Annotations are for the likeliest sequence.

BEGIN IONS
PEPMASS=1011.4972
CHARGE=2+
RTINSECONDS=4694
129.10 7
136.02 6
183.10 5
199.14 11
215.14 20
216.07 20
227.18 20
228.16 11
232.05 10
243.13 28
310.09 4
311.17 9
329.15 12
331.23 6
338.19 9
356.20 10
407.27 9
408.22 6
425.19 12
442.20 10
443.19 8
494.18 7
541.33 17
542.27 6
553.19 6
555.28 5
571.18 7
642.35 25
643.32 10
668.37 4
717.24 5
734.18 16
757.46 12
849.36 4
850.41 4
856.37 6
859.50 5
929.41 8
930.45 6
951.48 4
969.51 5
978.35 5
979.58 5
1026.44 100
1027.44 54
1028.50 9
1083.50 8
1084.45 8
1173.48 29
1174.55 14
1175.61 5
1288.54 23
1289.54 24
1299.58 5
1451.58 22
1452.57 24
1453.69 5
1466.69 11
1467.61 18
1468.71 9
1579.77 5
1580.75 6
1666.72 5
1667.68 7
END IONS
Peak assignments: y2 (232.05); y3 (331.23); y5 (541.33); y6 (642.35); y7 (757.46); y9 (929.41); y10 (1026.44); y11 (1173.48); y12 (1288.54); y13 (1451.58); y14 (1579.77); y15 (1666.72); b2 (243.13); b3 (356.20); b4 (443.19); b5 (571.18); b6 (734.18); b7 (849.36); b3-H2O (338.19); b4-H2O (425.19); b5-H2O (553.19); b6-NH3 (717.24); b8-H2O (978.35); a2 or y2-NH3 (215.14); immonium Y (136.02); y5 M+1 (542.27); y6 M+1 (643.32); y9 M+1 (930.45); y10 M+1 (1027.44); y11 M+1 (1174.55); y13 M+1 (1452.57); y14 M+1 (1580.75)
Sequence: ELLSQYDFPGDDTPIVRG (near certain, 99%)
Modifications: none
Theoretical neutral mass: 2020.9742 Da
Share of listed intensity explained: 65%
Backbone bonds with an ion: 13 of 17
Order taken from the database: E1-L2, G10-D11, P14-I15, R17-G18

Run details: The protein sample was treated with trypsin for digestion. The measurements used Orbitrap Fusion as the mass spectrometer and HCD for fragmentation. Fragment masses are of low resolution, good to about 0.5 m/z.